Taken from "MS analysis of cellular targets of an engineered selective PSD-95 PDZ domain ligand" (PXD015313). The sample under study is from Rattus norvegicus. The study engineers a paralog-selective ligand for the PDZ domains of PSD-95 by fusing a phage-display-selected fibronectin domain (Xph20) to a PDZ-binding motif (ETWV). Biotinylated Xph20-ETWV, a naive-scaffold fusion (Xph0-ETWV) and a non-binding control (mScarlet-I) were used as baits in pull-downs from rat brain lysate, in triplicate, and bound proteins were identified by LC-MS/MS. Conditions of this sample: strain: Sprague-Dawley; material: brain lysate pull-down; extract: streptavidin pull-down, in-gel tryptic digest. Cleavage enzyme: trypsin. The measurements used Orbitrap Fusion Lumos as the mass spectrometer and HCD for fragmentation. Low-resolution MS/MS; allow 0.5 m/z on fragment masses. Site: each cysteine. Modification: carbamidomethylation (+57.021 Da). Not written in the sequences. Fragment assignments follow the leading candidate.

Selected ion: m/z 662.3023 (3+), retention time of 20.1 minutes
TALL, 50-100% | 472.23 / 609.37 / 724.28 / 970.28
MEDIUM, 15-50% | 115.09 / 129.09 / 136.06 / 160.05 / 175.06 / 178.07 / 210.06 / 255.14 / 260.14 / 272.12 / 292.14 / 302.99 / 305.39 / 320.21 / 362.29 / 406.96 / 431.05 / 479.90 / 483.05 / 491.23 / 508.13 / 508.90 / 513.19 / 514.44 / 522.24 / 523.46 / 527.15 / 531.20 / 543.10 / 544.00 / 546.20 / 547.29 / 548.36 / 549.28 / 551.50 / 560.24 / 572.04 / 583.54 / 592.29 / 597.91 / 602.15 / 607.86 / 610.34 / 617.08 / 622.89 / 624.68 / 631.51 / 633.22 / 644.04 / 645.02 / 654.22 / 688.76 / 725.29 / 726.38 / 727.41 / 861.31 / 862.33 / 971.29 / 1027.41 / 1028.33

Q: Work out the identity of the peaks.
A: {"175.06": "y1", "272.12": "y2", "472.23": "y4", "609.37": "y5", "724.28": "y6", "861.31": "y7", "479.90": "y8++", "508.13": "y9++", "320.21": "b2", "483.05": "b3", "726.38": "b5", "970.28": "b7", "1027.41": "b8", "514.44": "b8++", "631.51": "b10++", "688.76": "b11++", "572.04": "b14+++", "592.29": "y5-NH3", "292.14": "a2", "136.06": "Imm-Y", "610.34": "y5 iso1", "725.29": "y6 iso1", "727.41": "b5 iso1", "971.29": "b7 iso1", "1028.33": "b8 iso1"}

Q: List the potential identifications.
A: YRYQDEDGPHDHSLPR
Certainty: 0.99
Not ruled out: none found